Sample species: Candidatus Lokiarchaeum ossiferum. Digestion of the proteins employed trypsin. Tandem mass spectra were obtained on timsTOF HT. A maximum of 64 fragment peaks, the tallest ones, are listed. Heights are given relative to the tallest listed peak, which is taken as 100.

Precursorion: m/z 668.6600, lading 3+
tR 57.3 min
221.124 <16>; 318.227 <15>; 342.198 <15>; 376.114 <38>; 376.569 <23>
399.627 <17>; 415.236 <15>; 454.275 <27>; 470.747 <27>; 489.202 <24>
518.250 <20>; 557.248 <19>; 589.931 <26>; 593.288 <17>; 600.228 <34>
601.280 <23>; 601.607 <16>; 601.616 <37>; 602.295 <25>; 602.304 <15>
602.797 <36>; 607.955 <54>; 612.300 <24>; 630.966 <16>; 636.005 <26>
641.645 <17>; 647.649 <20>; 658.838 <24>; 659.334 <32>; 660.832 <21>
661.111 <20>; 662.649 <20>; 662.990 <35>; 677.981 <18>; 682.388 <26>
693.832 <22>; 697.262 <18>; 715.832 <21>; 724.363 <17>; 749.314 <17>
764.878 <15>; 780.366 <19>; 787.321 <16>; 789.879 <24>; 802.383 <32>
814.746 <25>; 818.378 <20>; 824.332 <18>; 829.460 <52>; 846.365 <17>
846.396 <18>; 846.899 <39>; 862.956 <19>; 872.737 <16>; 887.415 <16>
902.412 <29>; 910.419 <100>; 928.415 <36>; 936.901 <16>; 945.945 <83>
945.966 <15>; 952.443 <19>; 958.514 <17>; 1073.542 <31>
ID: IAQDEMIMNEFVEHLGK
Estimated confidence: secure
Lower-ranked matches: none
Formula: C87H138N22O28S2
Precursor error: +4.5 ppm
Share of listed intensity explained: 41%
Bonds covered: 10 of 16
From protein: Protein pelota homolog (pelA, A0ABY6HR52)
Position in protein: 260-276
Measured neutral mass: 2002.958 Da
Annotated peaks: y7(2+) = 415.24 | y4 = 454.28 | y8-18(2+) = 470.75 | DEMI internal = 489.20 | b5 = 557.25 | y10-18(2+) = 593.29 | y10(2+) = 602.30 | y10(2+) iso1 = 602.80 | y16(3+) = 630.97 | y11(2+) = 658.84 | y11(2+) iso1 = 659.33 | p-18(3+) = 662.65 | p-17(3+) = 662.99 | y6 = 682.39 | y12-17(2+) = 715.83 | y12(2+) = 724.36 | y13-17(2+) = 780.37 | y7 = 829.46 | y14(2+) = 846.40 | y15(2+) = 910.42 | y16(2+) = 945.95 | y8 = 958.51